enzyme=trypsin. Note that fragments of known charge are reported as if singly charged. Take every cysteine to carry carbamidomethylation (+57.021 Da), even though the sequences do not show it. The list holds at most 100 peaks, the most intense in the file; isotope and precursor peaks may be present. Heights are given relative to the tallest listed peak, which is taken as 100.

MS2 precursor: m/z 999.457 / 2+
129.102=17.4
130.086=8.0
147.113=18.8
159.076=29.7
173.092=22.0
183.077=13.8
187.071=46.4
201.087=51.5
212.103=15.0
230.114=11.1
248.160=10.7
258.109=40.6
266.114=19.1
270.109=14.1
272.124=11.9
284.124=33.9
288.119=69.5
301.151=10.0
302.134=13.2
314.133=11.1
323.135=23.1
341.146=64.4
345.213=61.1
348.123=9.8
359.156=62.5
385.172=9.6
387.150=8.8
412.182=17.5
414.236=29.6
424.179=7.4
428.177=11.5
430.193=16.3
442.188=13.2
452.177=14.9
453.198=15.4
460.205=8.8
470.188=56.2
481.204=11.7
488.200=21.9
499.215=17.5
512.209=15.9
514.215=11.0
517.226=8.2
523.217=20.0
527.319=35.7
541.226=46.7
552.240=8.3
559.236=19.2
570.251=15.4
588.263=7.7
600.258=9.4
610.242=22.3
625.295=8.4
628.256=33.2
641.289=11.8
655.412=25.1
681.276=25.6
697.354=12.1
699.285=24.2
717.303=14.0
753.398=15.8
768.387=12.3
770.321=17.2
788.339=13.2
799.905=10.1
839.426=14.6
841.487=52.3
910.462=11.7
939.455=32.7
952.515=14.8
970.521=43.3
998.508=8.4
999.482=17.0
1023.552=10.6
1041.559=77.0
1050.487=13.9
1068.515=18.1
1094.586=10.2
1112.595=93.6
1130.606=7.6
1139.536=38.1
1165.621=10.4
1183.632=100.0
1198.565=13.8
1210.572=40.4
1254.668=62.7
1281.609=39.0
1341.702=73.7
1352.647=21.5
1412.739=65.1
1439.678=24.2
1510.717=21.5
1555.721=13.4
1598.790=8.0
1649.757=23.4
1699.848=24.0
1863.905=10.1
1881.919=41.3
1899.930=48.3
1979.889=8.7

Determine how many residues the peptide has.
It has 20 residues.

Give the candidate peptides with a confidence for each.
EATGEASAAAAEGEKLS[+79.9663]PTK
Conf.: confident, 99%
Other possibilities: none close

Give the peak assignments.
147.113 y1
248.160 y2
345.213 y3
512.209 y4
625.295 y5
753.398 y6
939.455 y8
1139.536 y10
1210.572 y11
1281.609 y12
1352.647 y13
1439.678 y14
1510.717 y15
201.087 b2
302.134 b3
359.156 b4
488.200 b5
559.236 b6
717.303 b8
788.339 b9
129.102 y1-H2O
130.086 y1-NH3
414.236 y4-H3PO4
527.319 y5-H3PO4
655.412 y6-H3PO4
970.521 y9-H3PO4
1050.487 y9-H2O
1041.559 y10-H3PO4
1112.595 y11-H3PO4
1183.632 y12-H3PO4
1254.668 y13-H3PO4
1341.702 y14-H3PO4
1412.739 y15-H3PO4
1598.790 y17-H3PO4
799.905 y17-H3PO4(2+)
1699.848 y18-H3PO4
183.077 b2-H2O
284.124 b3-H2O
341.146 b4-H2O
470.188 b5-H2O
541.226 b6-H2O
628.256 b7-H2O
1555.721 b17-H3PO4
173.092 a2
460.205 a5
159.076 int TG
187.071 int GE
212.103 int ATG-H2O
230.114 int ATG
258.109 int GEA
270.109 int TGE-H2O
272.124 int AAE
288.119 int TGE
301.151 int ASAA
387.150 int AEGE